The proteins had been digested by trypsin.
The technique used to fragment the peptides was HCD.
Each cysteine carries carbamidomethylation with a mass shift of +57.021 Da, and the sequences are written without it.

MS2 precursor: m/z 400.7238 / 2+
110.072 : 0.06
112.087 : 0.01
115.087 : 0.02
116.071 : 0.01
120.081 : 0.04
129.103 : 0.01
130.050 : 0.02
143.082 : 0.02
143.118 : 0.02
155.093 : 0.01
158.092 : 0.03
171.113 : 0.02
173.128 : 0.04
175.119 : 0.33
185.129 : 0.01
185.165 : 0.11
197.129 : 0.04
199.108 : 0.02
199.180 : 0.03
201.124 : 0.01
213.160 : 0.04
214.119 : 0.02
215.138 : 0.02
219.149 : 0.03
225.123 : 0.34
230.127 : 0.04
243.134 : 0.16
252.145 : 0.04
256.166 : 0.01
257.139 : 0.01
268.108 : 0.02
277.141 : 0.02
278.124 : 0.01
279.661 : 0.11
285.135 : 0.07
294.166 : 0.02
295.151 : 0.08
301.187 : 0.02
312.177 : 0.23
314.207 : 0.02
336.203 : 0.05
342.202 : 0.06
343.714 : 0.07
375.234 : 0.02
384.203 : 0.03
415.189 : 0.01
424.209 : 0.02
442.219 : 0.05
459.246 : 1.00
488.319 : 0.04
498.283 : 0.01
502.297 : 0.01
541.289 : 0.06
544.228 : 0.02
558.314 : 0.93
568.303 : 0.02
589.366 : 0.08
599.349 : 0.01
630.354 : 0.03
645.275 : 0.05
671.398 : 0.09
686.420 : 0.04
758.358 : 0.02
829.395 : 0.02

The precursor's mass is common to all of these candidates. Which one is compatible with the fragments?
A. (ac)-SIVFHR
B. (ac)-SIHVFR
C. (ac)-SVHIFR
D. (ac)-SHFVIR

A

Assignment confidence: confident
Matched peaks:
y3+	459.246
y4+	558.314
b2-H2O+	225.123
y1+	175.119
y2+	312.177
b2+	243.134
int. IV-CO	185.165
y4++	279.661
y5+	671.398
y2-NH3+	295.151
int. FH	285.135
immonium H	110.072
b3+	342.202
y4-NH3+	541.289
y5++	336.203
y3-NH3+	442.219
int. IV	213.160
immonium F	120.081
y1-NH3+	158.092
int. VFH	384.203
b1+	130.050
a2+	215.138
y2-H2O+	294.166
a3+	314.207
int. FH-CO	257.139
immonium R-NH3	112.087